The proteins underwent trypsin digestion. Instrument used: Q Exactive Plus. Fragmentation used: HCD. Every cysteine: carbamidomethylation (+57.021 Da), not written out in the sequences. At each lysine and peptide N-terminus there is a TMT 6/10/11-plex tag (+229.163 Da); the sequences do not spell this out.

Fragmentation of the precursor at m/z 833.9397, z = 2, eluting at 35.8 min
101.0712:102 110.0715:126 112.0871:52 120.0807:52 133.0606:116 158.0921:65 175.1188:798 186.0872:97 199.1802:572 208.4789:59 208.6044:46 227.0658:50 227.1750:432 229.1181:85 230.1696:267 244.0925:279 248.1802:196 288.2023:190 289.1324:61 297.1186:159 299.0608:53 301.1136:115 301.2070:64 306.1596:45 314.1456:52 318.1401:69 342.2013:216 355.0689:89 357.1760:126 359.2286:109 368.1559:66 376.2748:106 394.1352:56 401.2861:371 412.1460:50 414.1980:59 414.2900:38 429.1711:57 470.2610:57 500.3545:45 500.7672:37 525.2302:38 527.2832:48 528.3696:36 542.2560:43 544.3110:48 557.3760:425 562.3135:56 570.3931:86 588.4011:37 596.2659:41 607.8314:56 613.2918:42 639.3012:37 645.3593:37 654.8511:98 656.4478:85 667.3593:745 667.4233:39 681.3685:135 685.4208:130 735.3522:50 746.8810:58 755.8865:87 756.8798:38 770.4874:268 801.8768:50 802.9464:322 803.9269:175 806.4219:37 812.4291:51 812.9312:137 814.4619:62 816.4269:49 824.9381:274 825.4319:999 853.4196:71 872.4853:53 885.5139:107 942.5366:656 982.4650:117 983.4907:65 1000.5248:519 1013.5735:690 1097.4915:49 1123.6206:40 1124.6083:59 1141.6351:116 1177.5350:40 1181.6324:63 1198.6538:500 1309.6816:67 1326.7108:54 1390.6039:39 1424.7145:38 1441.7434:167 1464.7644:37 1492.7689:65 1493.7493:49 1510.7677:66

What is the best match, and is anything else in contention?
ALRDEADTLFMR - very likely

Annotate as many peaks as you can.
175.1188 [y1] | 306.1596 [y2] | 667.3593 [y5] | 853.4196 [y7] | 982.4650 [y8] | 1097.4915 [y9] | 301.2070 [b1] | 414.2900 [b2] | 570.3931 [b3] | 685.4208 [b4] | 814.4619 [b5] | 1000.5248 [b7] | 500.7672 [b7(2+)] | 607.8314 [b9(2+)] | 681.3685 [b10(2+)] | 1492.7689 [b11] | 746.8810 [b11(2+)] | 158.0921 [y1-NH3] | 289.1324 [y2-NH3] | 983.4907 [b7-NH3] | 1464.7644 [a11] | 824.9381 [p-H2O(2+)] | 825.4319 [p-NH3(2+)] | 112.0871 [imm R-NH3] | 120.0807 [imm F] | 230.1696 [intact tag]